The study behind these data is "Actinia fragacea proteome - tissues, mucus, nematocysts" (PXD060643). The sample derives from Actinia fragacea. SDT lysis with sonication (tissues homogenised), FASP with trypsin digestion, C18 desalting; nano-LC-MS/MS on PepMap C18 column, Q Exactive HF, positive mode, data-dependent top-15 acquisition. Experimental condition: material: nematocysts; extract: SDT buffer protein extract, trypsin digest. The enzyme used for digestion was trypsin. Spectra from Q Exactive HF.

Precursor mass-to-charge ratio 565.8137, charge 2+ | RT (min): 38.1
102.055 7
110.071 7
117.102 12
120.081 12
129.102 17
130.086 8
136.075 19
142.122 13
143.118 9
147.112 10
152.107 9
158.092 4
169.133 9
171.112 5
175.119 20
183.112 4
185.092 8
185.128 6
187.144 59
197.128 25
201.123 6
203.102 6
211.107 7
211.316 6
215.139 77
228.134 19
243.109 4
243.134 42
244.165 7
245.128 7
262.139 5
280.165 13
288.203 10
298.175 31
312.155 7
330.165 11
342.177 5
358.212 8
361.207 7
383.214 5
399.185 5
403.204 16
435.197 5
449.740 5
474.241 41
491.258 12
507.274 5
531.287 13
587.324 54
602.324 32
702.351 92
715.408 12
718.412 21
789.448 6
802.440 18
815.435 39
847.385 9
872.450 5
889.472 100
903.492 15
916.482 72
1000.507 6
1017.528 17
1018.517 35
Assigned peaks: 175.119 y1 | 403.204 y3 | 474.241 y4 | 587.324 y5 | 702.351 y6 | 815.435 y7 | 916.482 y8 | 1017.528 y9 | 215.139 b2 | 158.092 y1-NH3 | 449.740 y8-H2O^2 | 1000.507 y9-NH3 | 197.128 b2-H2O | 298.175 b3-H2O | 187.144 a2 | 185.092 int(TT-H2O) | 185.128 int(LA) | 203.102 int(TT) | 312.155 int(TLD-H2O) | 330.165 int(TLD)
Possible sequences: {"LTTLDLANNR": "firm"}
PTMs: none
Chemical formula: C47H83N15O17
Precursor mass error: +3.3 ppm
Cleavages seen: 8 of 9
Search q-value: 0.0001
Protein match: Protein phosphatase 1 regulatory subunit 7-like (LOC116304666, A0A6P8IW43)
Position in protein: 228-237